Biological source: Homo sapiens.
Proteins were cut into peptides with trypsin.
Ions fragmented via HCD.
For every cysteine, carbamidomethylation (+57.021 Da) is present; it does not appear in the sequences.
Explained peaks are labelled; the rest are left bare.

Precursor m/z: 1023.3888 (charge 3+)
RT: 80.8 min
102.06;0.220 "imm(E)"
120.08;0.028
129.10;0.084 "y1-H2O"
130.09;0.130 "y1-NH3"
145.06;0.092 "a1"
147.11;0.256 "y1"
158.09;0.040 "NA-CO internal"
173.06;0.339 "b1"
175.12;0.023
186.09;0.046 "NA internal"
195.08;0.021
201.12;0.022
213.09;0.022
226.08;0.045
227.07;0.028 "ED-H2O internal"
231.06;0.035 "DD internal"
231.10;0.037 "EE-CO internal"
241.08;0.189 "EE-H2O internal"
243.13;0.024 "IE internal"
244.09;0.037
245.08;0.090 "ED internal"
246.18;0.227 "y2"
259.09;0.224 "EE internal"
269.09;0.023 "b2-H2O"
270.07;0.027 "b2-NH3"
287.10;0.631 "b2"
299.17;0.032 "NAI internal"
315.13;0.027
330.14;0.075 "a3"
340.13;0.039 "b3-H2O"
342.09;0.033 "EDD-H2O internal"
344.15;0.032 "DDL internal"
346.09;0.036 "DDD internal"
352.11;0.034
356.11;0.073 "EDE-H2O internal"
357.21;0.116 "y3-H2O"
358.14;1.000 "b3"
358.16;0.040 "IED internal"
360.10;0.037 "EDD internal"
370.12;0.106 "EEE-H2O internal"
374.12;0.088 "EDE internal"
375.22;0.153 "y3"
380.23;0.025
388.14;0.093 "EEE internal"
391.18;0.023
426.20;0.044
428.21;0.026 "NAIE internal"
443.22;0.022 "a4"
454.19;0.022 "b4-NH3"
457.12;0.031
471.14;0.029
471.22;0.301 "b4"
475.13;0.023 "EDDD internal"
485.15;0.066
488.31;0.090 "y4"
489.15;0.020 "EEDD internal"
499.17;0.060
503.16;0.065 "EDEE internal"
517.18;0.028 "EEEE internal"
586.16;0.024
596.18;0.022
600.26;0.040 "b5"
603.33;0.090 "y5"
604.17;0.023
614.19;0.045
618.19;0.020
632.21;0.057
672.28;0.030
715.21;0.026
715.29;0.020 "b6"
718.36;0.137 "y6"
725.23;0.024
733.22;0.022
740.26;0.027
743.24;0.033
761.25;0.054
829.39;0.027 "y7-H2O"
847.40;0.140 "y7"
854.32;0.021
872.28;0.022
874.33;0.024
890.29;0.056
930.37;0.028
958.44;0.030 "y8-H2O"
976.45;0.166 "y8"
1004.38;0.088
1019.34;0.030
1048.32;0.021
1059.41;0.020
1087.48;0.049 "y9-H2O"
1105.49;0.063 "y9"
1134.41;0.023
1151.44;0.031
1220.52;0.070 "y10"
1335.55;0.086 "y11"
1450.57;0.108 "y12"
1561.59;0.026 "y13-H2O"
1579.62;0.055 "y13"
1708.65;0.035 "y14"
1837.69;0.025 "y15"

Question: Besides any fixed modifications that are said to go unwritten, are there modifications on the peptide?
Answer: Yes, it has carbamylation on the N-terminus.

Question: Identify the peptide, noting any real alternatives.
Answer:
1. (carb)-ENAIEDEEEEEEEDDDEEEDDLEVK [99%]

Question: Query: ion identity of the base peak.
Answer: The peak at m/z 358.14 is the ion b3, which here means the first 3 residues (ENA), charge 1+.

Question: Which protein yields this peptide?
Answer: Protein disulfide-isomerase A4 (PDIA4, P13667), residues 35 to 59.